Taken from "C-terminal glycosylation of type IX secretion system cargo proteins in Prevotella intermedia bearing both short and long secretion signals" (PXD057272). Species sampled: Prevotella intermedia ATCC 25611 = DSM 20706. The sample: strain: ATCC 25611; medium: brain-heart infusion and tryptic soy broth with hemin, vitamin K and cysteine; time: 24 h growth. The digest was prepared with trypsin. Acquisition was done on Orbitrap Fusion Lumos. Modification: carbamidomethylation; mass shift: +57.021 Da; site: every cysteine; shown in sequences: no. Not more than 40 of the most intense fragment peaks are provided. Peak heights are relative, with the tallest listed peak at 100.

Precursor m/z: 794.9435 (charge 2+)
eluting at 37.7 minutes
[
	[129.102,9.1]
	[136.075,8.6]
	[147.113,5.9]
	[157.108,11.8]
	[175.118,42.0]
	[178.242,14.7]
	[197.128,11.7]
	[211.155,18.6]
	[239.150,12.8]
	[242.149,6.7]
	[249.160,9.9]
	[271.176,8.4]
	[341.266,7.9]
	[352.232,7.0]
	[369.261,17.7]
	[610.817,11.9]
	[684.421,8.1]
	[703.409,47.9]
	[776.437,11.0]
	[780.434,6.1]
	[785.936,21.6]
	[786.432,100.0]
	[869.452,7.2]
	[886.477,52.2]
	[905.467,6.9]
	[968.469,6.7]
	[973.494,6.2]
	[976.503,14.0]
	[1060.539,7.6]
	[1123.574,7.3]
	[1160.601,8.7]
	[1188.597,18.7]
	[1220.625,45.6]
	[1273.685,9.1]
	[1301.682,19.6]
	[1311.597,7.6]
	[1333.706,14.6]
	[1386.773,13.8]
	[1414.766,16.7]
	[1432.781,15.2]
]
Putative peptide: RVLPFASDSSQLIR
Confidence: 99%
Formula: C70H117N21O21
Calculated mass: 1587.8733 Da
Matched intensity: 83%
Cleavages seen: 11 of 13
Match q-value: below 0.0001
Protein match: Beta sliding clamp (dnaN, A0A2D3N9J5)
Measured neutral mass: 1587.872 Da
Stretches of unproven order: S7-D8
Explained peaks: [(786.432, "parent-NH3^2"), (886.477, "b8"), (703.409, "y6"), (1220.625, "y11"), (175.118, "y1"), (785.936, "parent-H2O^2"), (1301.682, "b12"), (1188.597, "b11"), (369.261, "b3"), (1414.766, "b13"), (1432.781, "y13"), (1333.706, "y12"), (976.503, "y9"), (1386.773, "a13"), (239.150, "b2-NH3"), (610.817, "y11^2"), (157.108, "y1-H2O"), (1273.685, "a12"), (1160.601, "a11"), (271.176, "y2-NH3"), (684.421, "b6"), (341.266, "a3"), (1060.539, "b10"), (1123.574, "y10"), (869.452, "b8-NH3"), (352.232, "b3-NH3"), (905.467, "y8"), (242.149, "QL internal")]